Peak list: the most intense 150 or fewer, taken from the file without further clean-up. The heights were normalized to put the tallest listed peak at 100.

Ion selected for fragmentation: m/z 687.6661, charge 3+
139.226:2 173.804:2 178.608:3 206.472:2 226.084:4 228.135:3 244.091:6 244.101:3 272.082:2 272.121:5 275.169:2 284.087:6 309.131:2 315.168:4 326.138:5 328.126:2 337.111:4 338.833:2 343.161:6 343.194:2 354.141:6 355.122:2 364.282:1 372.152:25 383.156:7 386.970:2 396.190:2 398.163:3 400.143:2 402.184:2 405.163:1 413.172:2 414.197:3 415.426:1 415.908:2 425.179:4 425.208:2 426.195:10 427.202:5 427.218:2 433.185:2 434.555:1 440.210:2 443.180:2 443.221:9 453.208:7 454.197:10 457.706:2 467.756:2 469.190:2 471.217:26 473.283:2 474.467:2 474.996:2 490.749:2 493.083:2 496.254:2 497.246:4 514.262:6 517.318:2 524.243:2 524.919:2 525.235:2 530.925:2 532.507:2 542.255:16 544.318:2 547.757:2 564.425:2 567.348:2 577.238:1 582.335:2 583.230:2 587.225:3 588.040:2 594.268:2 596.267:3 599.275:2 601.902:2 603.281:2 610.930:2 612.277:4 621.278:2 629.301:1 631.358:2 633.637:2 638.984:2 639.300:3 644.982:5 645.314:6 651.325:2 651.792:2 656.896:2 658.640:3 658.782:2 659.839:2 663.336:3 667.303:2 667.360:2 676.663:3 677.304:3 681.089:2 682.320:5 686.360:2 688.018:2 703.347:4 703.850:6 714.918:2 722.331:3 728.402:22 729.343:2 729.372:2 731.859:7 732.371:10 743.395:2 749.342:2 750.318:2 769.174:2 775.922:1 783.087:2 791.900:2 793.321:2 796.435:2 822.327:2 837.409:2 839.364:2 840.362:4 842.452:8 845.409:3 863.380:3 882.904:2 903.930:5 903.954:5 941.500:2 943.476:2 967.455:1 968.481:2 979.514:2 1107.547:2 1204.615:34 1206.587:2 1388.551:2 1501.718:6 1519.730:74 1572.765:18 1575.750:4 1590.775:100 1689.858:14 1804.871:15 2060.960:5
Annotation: 228.14 NL internal, 244.09 QD internal, 343.16 QDV internal, 354.14 b4-H2O, 355.12 b4-NH3, 372.15 b4, 414.20 AQDV internal, 443.22 a5, 453.21 b5-H2O, 454.20 b5-NH3, 471.22 b5, 473.28 y4, 514.26 a6, 524.24 b6-H2O, 525.24 b6-NH3, 542.26 b6, 544.32 y5, 599.28 b7, 631.36 y6, 644.98 y20+++, 645.31 y20+++ 13C, 651.33 y13-NH3++, 658.78 b15-NH3++, 659.84 y13++, 667.30 b15++, 703.35 y14++, 703.85 y14++ 13C, 728.40 y7, 731.86 y15++, 750.32 b17-H2O++, 839.36 b10-H2O, 840.36 b10-NH3, 842.45 y8, 845.41 y18++, 979.51 y9, 1107.55 y11, 1204.62 y12, 1501.72 y16-H2O, 1519.73 y16, 1572.77 y17-H2O, 1590.78 y17, 1689.86 y18, 1804.87 y19
Shortlist:
* GAQDVAGGSNPGAHNPSANLAR [confident]
Modifications: none
Theoretical neutral mass: 2059.9784 Da
Precursor mass error: -0.9 ppm
Backbone bonds with an ion: 16 of 21
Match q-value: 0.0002
Protein: Insulin receptor substrate 4 (IRS4, O14654)
Residues: 1177-1198
Measured neutral mass: 2059.976 Da

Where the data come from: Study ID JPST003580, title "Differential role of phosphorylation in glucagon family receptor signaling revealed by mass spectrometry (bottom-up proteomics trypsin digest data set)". Origin (species): Homo sapiens. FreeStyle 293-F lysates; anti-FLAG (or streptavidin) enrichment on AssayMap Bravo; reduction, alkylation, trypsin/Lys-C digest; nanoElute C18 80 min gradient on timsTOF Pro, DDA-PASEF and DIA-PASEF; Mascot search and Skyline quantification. The proteins had been digested by trypsin.